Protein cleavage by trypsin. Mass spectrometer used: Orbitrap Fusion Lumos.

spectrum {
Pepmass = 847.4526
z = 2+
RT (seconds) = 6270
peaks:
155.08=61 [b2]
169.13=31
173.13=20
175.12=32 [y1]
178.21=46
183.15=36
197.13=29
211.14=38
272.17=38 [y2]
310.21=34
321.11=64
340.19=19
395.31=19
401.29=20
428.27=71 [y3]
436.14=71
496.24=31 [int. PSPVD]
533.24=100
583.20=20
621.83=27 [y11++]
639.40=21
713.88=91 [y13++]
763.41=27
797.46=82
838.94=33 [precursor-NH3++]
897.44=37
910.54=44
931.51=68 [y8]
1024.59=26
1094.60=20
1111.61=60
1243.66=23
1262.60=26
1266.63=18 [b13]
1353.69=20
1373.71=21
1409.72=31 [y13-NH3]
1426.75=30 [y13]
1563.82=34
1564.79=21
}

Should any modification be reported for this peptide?
No reportable modification.

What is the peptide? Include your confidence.
PGLPSPVDFLAGDRPR (prob. 99%)

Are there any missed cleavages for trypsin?
No.

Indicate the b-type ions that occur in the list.
b2 and b13.

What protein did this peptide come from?
Receptor for retinol uptake STRA6 (STRA6, Q9BX79), residues 85 to 100.